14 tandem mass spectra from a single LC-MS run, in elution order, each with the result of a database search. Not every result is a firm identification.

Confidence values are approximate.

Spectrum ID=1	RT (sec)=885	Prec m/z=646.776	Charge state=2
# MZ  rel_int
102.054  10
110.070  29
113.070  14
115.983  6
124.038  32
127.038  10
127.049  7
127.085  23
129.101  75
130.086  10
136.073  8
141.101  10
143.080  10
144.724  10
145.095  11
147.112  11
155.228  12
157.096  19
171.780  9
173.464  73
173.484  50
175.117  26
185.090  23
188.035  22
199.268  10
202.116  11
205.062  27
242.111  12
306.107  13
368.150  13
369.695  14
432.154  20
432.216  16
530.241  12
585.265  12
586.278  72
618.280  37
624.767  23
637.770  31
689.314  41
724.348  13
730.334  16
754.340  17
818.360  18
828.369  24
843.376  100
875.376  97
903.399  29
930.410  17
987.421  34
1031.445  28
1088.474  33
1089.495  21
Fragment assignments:
y1+ +K 147.112
y6+ 586.278
y8+ +GS 730.334
y9+ +P(ox) 843.376
y10+ +S 930.410
y11+ +G 987.421
y12+ +T 1088.474
b2+ +GM(ox) 205.062
b3+ +T 306.107
y1-H2O+ 129.101
y1-NH3+ 130.086
b3-CH4SO+ 242.111
b5-H2O+ 432.154
p-H2O++ 637.770
Top candidate: GM(ox)TGSP(ox)GSP(ox)GPDGK (confidence 70%); else none of these (confidence 30%)

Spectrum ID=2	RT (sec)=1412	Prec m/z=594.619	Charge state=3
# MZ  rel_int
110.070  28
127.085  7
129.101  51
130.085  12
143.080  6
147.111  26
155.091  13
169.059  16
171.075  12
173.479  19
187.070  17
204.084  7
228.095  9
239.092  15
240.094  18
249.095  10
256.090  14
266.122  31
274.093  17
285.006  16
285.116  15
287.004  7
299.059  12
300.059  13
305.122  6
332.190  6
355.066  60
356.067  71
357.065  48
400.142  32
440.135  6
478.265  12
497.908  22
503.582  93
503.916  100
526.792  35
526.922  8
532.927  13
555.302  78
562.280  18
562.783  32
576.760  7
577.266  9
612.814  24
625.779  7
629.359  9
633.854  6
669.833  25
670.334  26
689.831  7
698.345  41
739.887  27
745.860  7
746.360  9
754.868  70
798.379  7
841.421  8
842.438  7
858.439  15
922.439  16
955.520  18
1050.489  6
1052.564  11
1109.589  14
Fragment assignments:
y1+ +K 147.111
y7+ 629.359
y10+ +P(ox)GR 955.520
y10++ 478.265
y11+ +P 1052.564
y11++ 526.792
y12+ +G 1109.589
y12++ 555.302
y13++ +D 612.814
y14++ +N 669.833
y15++ +G 698.345
y16++ +P(ox) 754.868
y16+++ 503.582
y17++ +S 798.379
b2+ +EG 187.070
y1-H2O+ 129.101
y1-NH3+ 130.085
y15-NH3++ 689.831
y16-H2O++ 745.860
y16-NH3++ 746.360
b2-H2O+ 169.059
b3-H2O+ 256.090
internal P(ox)GN 285.116
internal P(ox)GND 400.142
y16+++ M+1 503.916
y14++ M+1 670.334
Top candidate: EGSP(ox)GNDGPP(ox)GRP(ox)GAAGLK (confidence 75%); else none of these (confidence 25%)

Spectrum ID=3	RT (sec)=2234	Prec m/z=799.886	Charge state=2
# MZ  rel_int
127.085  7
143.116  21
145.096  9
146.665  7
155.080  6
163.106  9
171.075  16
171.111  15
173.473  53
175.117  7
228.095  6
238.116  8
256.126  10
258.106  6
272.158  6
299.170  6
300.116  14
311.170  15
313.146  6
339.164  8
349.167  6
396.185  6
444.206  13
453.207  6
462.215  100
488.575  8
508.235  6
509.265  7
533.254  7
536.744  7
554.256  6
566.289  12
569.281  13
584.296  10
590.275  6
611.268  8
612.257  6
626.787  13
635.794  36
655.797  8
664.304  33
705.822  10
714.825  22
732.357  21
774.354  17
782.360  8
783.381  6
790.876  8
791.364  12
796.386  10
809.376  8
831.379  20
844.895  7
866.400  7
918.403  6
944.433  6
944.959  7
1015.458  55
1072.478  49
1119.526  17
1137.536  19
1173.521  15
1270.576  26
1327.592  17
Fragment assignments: no ion series assigned
Top candidate: none found

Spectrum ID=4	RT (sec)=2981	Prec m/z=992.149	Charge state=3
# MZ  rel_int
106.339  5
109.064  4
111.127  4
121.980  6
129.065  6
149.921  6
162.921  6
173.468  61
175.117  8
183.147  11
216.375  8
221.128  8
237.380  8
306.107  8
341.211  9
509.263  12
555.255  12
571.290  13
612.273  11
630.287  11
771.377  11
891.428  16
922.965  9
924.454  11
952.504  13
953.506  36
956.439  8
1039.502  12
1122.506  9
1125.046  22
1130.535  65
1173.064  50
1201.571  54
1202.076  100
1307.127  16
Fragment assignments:
y1+ +R 175.117
y6+ 571.290
y10+ 953.506
y19++ 891.428
y23++ 1039.502
y26++ +PP(ox)G 1173.064
y27++ +G 1201.571
b3+ +GM(ox)T 306.107
b7+ 630.287
b13+ 1122.506
b6-CH4SO+ 509.263
b6-H2O+ 555.255
b7-H2O+ 612.273
y27++ M+1 1202.076
Top candidate: GM(ox)TGPIGPP(ox)GPAGAP(ox)GDKGETGAP(ox)GLVGPNGAR (confidence 35%); else none of these (confidence 65%)

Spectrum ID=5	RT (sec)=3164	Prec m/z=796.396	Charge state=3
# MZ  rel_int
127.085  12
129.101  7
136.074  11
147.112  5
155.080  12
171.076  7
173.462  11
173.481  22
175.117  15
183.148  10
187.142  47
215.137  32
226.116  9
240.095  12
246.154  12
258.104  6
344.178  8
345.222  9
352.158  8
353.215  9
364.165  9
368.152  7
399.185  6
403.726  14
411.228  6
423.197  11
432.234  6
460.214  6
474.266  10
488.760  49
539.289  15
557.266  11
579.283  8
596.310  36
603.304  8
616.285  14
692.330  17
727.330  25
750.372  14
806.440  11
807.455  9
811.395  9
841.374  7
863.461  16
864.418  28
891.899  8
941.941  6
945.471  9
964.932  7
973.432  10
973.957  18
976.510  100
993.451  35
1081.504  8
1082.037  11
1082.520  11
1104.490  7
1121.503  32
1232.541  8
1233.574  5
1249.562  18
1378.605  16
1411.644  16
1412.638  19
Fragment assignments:
y1+ +R 175.117
y5+ 539.289
y6+ +G 596.310
y8+ +PI 806.440
y8++ 403.726
y9+ +G 863.461
y9++ 432.234
y10+ +P(ox) 976.510
y10++ 488.760
y20++ 945.471
b2+ +GP 155.080
b3+ +A 226.116
b17+ 1411.644
y6-NH3+ 579.283
b5-H2O+ 352.158
b6-H2O+ 423.197
a2+ 127.085
b17+ M+1 1412.638
Top candidate: GPAGSAGPAGKDGMSGLP(ox)GPIGPP(ox)GPR (confidence 35%); else none of these (confidence 65%)

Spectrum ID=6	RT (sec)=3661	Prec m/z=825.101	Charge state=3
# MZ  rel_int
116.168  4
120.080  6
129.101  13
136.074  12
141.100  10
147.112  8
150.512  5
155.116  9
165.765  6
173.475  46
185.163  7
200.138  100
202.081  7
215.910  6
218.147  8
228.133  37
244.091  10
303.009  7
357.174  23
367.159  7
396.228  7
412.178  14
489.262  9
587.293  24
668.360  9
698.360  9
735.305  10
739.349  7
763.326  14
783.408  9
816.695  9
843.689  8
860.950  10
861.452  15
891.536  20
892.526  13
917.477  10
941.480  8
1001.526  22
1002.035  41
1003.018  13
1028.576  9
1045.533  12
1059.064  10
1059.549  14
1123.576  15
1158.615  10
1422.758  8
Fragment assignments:
y1+ +K 147.112
y2+ +A 218.147
y8+ 892.526
y10+ +EH 1158.615
y12+ +YT 1422.758
y15++ +ADI 861.452
y18++ +PAI 1002.035
y19++ +N 1059.064
y20++ +E 1123.576
b2+ +NI 228.133
b3+ +E 357.174
y1-H2O+ 129.101
a2+ 200.138
internal EN 244.091
immonium Y 136.074
Top candidate: NIENPAIADIYTEHPHQ(deam)VIVAK (confidence 80%); else none of these (confidence 20%)

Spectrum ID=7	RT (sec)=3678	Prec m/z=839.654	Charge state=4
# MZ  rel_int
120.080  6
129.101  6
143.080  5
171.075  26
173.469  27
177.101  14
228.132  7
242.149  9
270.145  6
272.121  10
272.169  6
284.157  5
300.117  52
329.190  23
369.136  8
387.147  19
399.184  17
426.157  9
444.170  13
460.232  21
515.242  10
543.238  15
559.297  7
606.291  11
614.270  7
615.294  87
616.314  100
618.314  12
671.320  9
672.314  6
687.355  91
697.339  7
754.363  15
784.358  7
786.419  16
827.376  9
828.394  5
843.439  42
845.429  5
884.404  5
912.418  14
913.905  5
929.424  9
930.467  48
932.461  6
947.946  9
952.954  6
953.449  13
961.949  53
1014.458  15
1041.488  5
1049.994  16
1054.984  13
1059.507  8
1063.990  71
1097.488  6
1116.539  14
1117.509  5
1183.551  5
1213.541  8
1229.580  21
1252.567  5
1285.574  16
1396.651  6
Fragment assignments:
y2+ +PR 272.169
y3+ +G 329.190
y4+ +M 460.232
y5+ +V 559.297
y6+ +G 616.314
y7+ +A 687.355
y8+ +V 786.419
y9+ +G 843.439
y10+ +S 930.467
y11+ +E 1059.507
y12+ +G 1116.539
y13+ +P(ox) 1229.580
y13++ 615.294
b20++ 929.424
b22++ +P(ox)G 1014.458
b23++ +V 1063.990
b26++ +P(ox)GE 1213.541
b28++ +SG 1285.574
y11-H2O+ 1041.488
y13-H2O++ 606.291
b18-H2O++ 827.376
b23-H2O++ 1054.984
a2+ 177.101
internal P(ox)G-CO 143.080
internal P(ox)G 171.075
internal GVA 228.132
internal P(ox)K 242.149
internal TGP(ox) 272.121
internal P(ox)GL 284.157
internal GEP(ox) 300.117
internal DTGP(ox) 387.147
internal P(ox)GLD 399.184
internal P(ox)GESG 444.170
internal P(ox)GESGV 543.238
immonium F 120.080
Top candidate: GFP(ox)GLDGAKGDTGP(ox)AGP(ox)KGEP(ox)GVP(ox)GESGVAGVMGPR (confidence 30%); else none of these (confidence 70%)

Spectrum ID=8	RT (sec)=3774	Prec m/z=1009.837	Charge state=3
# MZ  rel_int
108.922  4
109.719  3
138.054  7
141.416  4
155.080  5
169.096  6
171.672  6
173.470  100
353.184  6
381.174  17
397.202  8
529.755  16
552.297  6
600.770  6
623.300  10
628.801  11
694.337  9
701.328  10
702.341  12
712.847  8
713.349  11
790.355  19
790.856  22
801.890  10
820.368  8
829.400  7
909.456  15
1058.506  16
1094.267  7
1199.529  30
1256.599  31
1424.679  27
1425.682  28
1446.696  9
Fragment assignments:
y9+ 1058.506
y9++ 529.755
y11+ +PT 1256.599
y11++ 628.801
y13+ +PA 1424.679
y13++ 712.847
b9+ 909.456
b16++ 801.890
internal DPAP 381.174
internal APVE 397.202
internal PPAVEE 623.300
y13++ M+1 713.349
y13+ M+1 1425.682
Top candidate: KTDPAPVEAPPAVEEAPAPTPQTLEGEER as its M+1 isotope (confidence 60%); else none of these (confidence 40%)

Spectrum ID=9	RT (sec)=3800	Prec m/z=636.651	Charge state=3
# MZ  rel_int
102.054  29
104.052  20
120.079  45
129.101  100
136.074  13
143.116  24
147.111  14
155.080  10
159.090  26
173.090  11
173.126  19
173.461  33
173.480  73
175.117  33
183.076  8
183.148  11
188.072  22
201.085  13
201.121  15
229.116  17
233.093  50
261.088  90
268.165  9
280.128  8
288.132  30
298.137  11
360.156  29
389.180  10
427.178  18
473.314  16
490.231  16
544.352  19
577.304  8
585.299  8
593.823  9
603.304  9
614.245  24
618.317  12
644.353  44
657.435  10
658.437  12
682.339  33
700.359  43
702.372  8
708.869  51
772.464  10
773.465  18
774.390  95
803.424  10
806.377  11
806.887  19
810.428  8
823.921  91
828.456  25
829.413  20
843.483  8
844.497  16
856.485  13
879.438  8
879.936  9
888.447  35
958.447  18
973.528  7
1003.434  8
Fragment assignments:
y1+ +R 175.117
y8+ 856.485
y11++ +SSR 593.823
y12++ +T 644.353
y13++ +E 708.869
y14++ +M 774.390
y15++ +V 823.921
y16++ +E 888.447
b2+ +ME 261.088
b3+ +V 360.156
y13-NH3++ 700.359
y16-H2O++ 879.438
y16-NH3++ 879.936
a2+ 233.093
internal TA-H2O 155.080
internal TA 173.090
internal EV-CO 201.121
internal EV 229.116
immonium E 102.054
immonium M 104.052
Top candidate: MEVMETSSRPDLTAALR as its M+1 isotope (confidence 99%)

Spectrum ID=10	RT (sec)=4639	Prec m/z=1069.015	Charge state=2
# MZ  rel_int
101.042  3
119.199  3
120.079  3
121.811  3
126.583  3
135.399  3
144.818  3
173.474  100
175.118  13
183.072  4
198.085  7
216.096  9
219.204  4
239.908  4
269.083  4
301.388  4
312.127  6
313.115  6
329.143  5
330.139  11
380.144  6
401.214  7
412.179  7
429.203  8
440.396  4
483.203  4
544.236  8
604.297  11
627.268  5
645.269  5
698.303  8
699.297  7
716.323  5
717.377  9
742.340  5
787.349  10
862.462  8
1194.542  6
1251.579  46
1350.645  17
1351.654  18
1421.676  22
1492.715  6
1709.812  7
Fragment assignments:
y1+ +R 175.118
y5+ 604.297
y6+ +I 717.377
y10+ 1194.542
y11+ +G 1251.579
y12+ +V 1350.645
y13+ +A 1421.676
y14+ +A 1492.715
b2+ +(cam)-GT 216.096
b4+ +GG 330.139
b5+ +V 429.203
b6+ +D 544.236
b7+ +T 645.269
b8+ +A 716.323
b9+ +A 787.349
b2-H2O+ 198.085
b4-H2O+ 312.127
b7-H2O+ 627.268
b8-H2O+ 698.303
internal GGVD 329.143
immonium F 120.079
y12+ M+1 1351.654
Top candidate: (cam)-GTGGVDTAAVGNTFDISNLDR (confidence 65%); else none of these (confidence 35%)

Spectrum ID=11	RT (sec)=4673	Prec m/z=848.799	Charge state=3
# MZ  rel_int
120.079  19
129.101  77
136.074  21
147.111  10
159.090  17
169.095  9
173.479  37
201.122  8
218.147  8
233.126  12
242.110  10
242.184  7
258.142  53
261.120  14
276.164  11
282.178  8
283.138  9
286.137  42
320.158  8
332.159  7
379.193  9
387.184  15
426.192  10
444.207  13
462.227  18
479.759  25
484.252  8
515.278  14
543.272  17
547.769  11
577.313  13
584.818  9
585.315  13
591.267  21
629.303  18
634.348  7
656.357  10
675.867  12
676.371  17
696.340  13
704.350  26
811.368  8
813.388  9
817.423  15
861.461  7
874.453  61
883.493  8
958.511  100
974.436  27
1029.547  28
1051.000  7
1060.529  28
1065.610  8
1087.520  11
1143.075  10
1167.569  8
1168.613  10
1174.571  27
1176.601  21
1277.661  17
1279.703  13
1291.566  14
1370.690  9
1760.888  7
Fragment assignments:
y1+ +K 147.111
y5+ 577.313
y8+ +ANV 861.461
y9+ +P 958.511
y9++ 479.759
y10+ +A 1029.547
y10++ 515.278
y12+ +TF 1277.661
b2+ +(cam)-VE 286.137
b3+ +T 387.184
b4+ +G 444.207
b5+ +V 543.272
b6+ +L 656.357
b11++ 584.818
b12++ +V 634.348
b4-H2O+ 426.192
b13-H2O++ 675.867
a1+ 129.101
a2+ 258.142
internal AP 169.095
internal VT 201.122
internal LK 242.184
internal PAN 283.138
internal TFA 320.158
internal PGMVV 484.252
immonium F 120.079
b11++ M+1 585.315
b13-H2O++ M+1 676.371
Top candidate: (cam)-VETGVLKPGMVVTFAPANVTTEVK (confidence 70%); else none of these (confidence 30%)

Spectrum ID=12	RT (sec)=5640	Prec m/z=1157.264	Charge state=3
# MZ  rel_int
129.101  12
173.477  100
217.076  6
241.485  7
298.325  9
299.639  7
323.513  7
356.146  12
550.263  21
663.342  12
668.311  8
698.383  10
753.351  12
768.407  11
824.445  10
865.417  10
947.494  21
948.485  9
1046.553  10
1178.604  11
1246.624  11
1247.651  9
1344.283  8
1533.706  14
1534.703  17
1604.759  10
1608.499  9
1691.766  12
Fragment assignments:
y5+ 550.263
y6+ +I 663.342
y9+ +GNI 947.494
y10+ +V 1046.553
y12+ +AE 1246.624
y15+ +N(deam)GD 1533.706
y16+ +A 1604.759
y17+ +S 1691.766
y1-H2O+ 129.101
b11-NH3+ 1178.604
b16-H2O++ 824.445
y15+ M+1 1534.703
Top candidate: LSKPVTTPEEIAQVATISAN(deam)GDAEVGNIISNAMK (confidence 55%); else none of these (confidence 45%)

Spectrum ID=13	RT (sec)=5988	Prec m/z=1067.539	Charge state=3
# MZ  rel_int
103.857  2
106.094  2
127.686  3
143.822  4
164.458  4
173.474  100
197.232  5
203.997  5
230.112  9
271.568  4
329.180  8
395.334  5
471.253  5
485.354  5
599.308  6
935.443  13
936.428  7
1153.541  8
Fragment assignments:
y8+ 935.443
y10+ +FA 1153.541
b2+ +(cam)-TA 230.112
b3+ +V 329.180
b5+ +AA 471.253
b7+ +AG 599.308
Top candidate: (cam)-TAVAAAGLTTLLENEGTYTIFAPTNEAFEK (confidence 40%); else none of these (confidence 60%)

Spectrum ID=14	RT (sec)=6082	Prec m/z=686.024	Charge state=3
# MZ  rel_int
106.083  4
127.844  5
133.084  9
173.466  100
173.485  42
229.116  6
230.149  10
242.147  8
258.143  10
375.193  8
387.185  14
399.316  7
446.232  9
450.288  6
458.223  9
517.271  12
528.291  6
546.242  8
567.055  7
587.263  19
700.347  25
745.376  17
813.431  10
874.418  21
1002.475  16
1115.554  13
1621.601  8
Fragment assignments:
y3+ +AER 375.193
y4+ +A 446.232
y5+ +A 517.271
y7+ +DL 745.376
y8+ +E 874.418
y9+ +Q 1002.475
y10+ +L 1115.554
b2+ +(cam)-SL 258.143
b3+ +E 387.185
b4+ +A 458.223
b5+ +E 587.263
b6+ +L 700.347
b7+ +L 813.431
a2+ 230.149
internal DL 229.116
internal LQ 242.147
Top candidate: (cam)-SLEAELLQLQEDLAAAER (confidence 75%); else none of these (confidence 25%)

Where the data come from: The sample is from Labeo rohita. Proteomic comparison of intestine tissue of Labeo rohita (rohu) infected with Aeromonas hydrophila versus PBS-injected controls, sampled 48 hours after challenge. Label-free discovery proteomics on four pooled samples per group, with targeted SRM validation. Sample details: material: intestine tissue; treatment: vehicle (PBS injection); time: 48 hours post infection. Digest: trypsin. Acquisition details: instrument Orbitrap Fusion, fragmentation HCD.